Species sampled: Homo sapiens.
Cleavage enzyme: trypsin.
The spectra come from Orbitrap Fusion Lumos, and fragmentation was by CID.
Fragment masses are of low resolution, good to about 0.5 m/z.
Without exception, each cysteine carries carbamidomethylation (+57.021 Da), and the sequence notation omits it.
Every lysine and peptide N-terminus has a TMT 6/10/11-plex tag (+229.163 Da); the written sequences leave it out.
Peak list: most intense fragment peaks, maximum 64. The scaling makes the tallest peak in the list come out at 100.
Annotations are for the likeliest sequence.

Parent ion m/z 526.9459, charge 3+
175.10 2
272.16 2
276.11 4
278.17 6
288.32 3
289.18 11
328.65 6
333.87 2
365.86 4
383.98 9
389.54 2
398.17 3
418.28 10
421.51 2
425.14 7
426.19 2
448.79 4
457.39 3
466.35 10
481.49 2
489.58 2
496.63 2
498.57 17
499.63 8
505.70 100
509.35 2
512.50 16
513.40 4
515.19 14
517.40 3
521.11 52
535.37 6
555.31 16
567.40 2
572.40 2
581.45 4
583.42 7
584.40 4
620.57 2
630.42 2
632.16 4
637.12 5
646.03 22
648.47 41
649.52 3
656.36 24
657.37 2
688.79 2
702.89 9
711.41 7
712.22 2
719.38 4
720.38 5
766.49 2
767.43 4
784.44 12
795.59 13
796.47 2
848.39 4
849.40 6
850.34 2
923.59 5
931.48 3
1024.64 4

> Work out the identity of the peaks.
{"p-H2O+++": 521.11, "b4+": 648.47, "y5+": 656.36, "b9++": 646.03, "y4+": 555.31, "b5+": 795.59, "y6+": 784.44, "y2+": 289.18, "y7++": 466.35, "y3+": 418.28, "y6-H2O++": 383.98, "b10++": 702.89, "y4++": 278.17, "b3+": 535.37, "y5++": 328.65, "b6+": 923.59, "b8++": 581.45, "b7+": 1024.64, "b3-H2O+": 517.40, "b4+ isotope": 649.52, "y7+": 931.48, "b8-H2O++": 572.40, "y5+ isotope": 657.37, "b5+ isotope": 796.47}

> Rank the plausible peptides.
GFTLFQTHENR
Estimated probability: 99%